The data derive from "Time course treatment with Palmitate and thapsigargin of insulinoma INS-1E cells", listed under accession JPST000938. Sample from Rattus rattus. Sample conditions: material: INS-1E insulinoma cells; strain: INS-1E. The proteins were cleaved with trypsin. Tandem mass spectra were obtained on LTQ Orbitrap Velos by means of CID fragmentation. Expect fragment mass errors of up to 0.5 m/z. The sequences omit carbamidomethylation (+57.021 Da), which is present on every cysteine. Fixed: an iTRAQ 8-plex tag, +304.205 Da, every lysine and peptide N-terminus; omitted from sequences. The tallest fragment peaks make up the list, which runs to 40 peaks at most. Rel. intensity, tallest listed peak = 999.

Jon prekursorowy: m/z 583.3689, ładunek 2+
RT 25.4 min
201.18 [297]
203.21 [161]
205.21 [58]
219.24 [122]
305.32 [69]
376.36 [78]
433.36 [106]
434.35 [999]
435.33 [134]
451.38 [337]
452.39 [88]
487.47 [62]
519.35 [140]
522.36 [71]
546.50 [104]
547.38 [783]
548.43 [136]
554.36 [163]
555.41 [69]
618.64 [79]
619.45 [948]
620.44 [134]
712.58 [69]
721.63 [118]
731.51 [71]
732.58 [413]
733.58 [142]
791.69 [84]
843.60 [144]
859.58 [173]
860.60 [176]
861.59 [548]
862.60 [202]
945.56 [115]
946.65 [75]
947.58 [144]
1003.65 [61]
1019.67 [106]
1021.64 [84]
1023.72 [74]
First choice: ELALIFR
Probability: 0.95
Chemical formula: C48[13C]7H92N13[15N]O13
Precursor mass error: +5.1 ppm
Explained intensity: 50%
Precursor neutral mass: 1164.723 Da
Residues whose order the peaks leave open: I5-R7
Fragment assignments:
mz,ion
305.32,y2-NH3
434.35,b1
435.33,y3
519.35,a2
547.38,b2
548.43,y4
619.45,y5
620.44,y5 iso1
731.51,b4
732.58,y6
733.58,y6 iso1